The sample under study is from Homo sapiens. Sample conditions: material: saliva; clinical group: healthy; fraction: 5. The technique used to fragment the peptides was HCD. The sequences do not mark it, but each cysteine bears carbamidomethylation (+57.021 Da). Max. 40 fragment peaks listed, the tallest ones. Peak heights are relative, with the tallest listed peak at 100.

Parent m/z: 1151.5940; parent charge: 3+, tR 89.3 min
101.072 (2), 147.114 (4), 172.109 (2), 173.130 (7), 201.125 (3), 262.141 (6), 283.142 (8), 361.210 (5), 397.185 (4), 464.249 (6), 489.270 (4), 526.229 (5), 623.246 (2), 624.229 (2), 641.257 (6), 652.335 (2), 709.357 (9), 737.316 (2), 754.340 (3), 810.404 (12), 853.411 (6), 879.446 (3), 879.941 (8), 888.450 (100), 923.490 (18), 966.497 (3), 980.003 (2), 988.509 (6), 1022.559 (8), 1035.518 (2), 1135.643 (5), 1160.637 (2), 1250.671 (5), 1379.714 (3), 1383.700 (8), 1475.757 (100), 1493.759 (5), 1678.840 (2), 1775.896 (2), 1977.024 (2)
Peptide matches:
1. GDNKYM[Oxidation]HLKVFKSLPGQNEDLVLTGYQVDK (99%)
Theoretical neutral mass: 3451.7446 Da; Precursor mass error: +4.5 ppm; Bonds covered: 16 of 29; Protein match: Cystatin-A (CSTA, P01040); Location: 60-89; Residues whose order the peaks leave open: G1-K12, S13-L14, G16-Q17
Peaks accounted for:
ion	m/z
imm(Q)	101.072
y(1)	147.114
internal SL-CO	173.130
internal SL	201.125
y(2)	262.141
internal PGQ	283.142
y(3)	361.210
b(4)-H2O	397.185
y(4)	489.270
internal PGQNE	526.229
internal PGQNED	641.257
y(5)	652.335
y(6)	709.357
y(7)	810.404
y(16)-NH3 2+	879.941
y(16) 2+	888.450
y(8)	923.490
y(18)-NH3 2+	980.003
y(18) 2+	988.509
y(9)	1022.559
y(10)	1135.643
y(11)	1250.671
y(12)	1379.714
y(13)-H2O	1475.757
y(13)	1493.759
y(15)	1678.840
y(16)	1775.896